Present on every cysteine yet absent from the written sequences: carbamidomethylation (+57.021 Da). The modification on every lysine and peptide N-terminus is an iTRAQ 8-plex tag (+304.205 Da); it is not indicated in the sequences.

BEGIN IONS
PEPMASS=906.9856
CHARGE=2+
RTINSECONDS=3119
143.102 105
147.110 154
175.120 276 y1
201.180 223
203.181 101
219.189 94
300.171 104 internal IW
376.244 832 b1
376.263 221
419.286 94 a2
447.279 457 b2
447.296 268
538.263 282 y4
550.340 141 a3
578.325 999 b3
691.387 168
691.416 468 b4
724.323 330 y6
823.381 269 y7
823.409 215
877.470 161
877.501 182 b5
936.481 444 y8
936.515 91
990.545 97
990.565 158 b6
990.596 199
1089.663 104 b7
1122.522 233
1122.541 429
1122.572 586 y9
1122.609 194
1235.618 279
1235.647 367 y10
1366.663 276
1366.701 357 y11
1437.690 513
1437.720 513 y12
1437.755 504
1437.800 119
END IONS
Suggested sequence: AAMIWIVGEYAER [0.99]
Molecular formula: C76[13C]7H129N20[15N]O22S | Backbone bonds with an ion: 9 of 12 | Stretches of unproven order: G8-E9, Y10-E12

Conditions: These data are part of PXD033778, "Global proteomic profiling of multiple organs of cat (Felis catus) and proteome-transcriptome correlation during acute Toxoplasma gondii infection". Species sampled: Felis catus. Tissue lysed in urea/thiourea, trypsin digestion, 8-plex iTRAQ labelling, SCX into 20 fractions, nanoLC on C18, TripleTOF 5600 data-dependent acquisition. Conditions of this sample: time: 7 days post-infection. Digest: trypsin. The measurements were made on TripleTOF 5600.